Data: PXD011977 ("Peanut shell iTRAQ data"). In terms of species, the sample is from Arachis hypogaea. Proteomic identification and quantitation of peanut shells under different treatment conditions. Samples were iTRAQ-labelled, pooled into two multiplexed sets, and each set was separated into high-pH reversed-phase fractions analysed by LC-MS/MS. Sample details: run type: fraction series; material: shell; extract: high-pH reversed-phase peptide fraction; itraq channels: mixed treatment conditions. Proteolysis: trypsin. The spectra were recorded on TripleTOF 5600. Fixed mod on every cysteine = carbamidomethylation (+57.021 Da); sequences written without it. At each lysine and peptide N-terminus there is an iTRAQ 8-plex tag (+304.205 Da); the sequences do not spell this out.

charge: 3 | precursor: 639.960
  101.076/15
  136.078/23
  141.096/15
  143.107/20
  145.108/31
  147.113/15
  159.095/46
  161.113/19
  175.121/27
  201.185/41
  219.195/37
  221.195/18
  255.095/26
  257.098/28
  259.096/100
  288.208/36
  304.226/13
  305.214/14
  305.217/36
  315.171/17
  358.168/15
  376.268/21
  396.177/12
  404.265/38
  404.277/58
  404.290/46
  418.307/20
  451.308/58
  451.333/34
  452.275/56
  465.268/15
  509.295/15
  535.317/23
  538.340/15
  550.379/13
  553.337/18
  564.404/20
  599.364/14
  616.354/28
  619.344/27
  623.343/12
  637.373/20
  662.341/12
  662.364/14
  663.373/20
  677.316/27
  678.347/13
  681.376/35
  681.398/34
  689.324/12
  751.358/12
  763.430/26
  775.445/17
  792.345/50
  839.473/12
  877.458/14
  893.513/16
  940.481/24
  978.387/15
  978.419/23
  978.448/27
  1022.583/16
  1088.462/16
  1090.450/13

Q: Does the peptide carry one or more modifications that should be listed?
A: None.

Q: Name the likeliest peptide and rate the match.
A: FTQMQWDMEELR
Probability correct: 99%

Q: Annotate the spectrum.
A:
159.10: Imm-W
175.12: y1
288.21: y2
305.21: cleaved tag
452.28: b1
535.32: b2-H2O
553.34: b2
663.37: b3-H2O
677.32: y5
681.40: b3
792.35: y6
940.48: b5
978.45: y7
1088.46: y8-H2O

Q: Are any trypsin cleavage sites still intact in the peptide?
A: Zero.

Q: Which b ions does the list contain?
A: b1, b2, b3 and b5.

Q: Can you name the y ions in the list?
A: y1, y2, y5, y6 and y7.